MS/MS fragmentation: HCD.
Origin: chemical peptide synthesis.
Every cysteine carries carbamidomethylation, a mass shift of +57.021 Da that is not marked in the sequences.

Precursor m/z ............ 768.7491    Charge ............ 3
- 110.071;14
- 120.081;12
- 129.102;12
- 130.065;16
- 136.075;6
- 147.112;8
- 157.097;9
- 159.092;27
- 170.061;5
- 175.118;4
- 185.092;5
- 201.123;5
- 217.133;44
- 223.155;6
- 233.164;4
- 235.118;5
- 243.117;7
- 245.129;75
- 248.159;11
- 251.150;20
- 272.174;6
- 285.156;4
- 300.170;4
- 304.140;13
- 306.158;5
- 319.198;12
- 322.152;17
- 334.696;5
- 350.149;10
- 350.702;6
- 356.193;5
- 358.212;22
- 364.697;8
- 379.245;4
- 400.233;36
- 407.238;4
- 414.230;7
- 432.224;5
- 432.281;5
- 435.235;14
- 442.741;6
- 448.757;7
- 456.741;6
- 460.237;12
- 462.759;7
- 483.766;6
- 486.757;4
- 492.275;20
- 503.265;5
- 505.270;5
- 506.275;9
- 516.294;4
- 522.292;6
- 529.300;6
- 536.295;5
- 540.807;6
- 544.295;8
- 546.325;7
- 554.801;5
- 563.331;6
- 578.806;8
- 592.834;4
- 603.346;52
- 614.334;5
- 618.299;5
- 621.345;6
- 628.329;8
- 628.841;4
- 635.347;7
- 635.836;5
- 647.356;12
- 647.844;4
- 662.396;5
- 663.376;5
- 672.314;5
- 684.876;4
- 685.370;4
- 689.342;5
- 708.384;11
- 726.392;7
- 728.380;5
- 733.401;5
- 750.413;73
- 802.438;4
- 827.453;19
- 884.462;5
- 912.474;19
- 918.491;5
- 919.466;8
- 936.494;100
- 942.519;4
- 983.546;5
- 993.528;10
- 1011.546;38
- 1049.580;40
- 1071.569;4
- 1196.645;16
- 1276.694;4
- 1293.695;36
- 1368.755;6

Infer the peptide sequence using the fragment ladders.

The precursor's neutral mass is 2303.225 Da, given m/z 768.7491 and charge 3+.

y fragments, read from the C-terminus, starting with one water and one proton (19.018):
y1 147.112: +128.094 = K
y2 248.159: +101.047 = T
y3 319.198: +71.039 = A
y4 432.281: +113.083 = L/I
y5 546.325: +114.044 = N
y6 603.346: +57.021 = G
y7 750.413: +147.067 = F
y8 936.494: +186.081 = W
y9 1049.580: +113.086 = L/I
y10 1196.645: +147.065 = F
y11 1293.695: +97.050 = P
From the final y ion to the full peptide (MH+): 1010.54 = residues left unassigned

Series: b; read from: N-terminus; start: a proton (1.007):
b2 185.092: +184.085 = tentatively P + S, order unknown
b3 322.152: +137.060 = H
b4 435.235: +113.083 = L/I
b5 563.331: +128.096 = K
b6 726.392: +163.061 = Y
b7 912.474: +186.082 = W
b8 1011.546: +99.072 = V
b 1368.755: +357.209 = residues left unassigned

Reading, N- to C-terminus: {184.085}HLKYWVPFLWFGNLATK (unresolved stretches are given as masses). Mass does not tell L from I, so L stands for either.

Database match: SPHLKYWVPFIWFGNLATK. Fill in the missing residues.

SP accounts for the 184.085 gap (calc. 184.085).
Whole peptide: calculated 2303.226 Da, measured 2303.225.

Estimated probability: 0.99
Labelled peaks:
936.494 → y8
245.129 → int. PF
750.413 → y7
603.346 → y6
217.133 → int. PF-CO
1049.580 → y9
1011.546 → b8
1293.695 → y11
159.092 → imm. W
358.212 → int. PFI
251.150 → int. HL
912.474 → b7
322.152 → b3
1196.645 → y10
435.235 → b4
110.071 → imm. H
304.140 → b3-H2O
129.102 → y1-H2O
319.198 → y3
647.356 → y11 2+
460.237 → y8-NH3 2+
120.081 → imm. F
708.384 → b6-H2O
248.159 → y2
350.149 → int. YW
993.528 → b16 2+
157.097 → a2
506.275 → b8 2+
147.112 → y1
628.329 → b10 2+
919.466 → y8-NH3
544.295 → int. PFIW
546.325 → y5
726.392 → b6
223.155 → int. HL-CO
1368.755 → b11
529.300 → y5-NH3
136.075 → imm. Y
456.741 → b7 2+
272.174 → int. IW-CO
563.331 → b5
185.092 → b2
235.118 → int. PH
983.546 → a8
356.193 → int. GNLA
432.281 → y4
554.801 → b9 2+
918.491 → y8-H2O
432.224 → int. FGNL
379.245 → int. HLK
407.238 → a4
300.170 → int. IW
285.156 → int. GNL
684.876 → b11 2+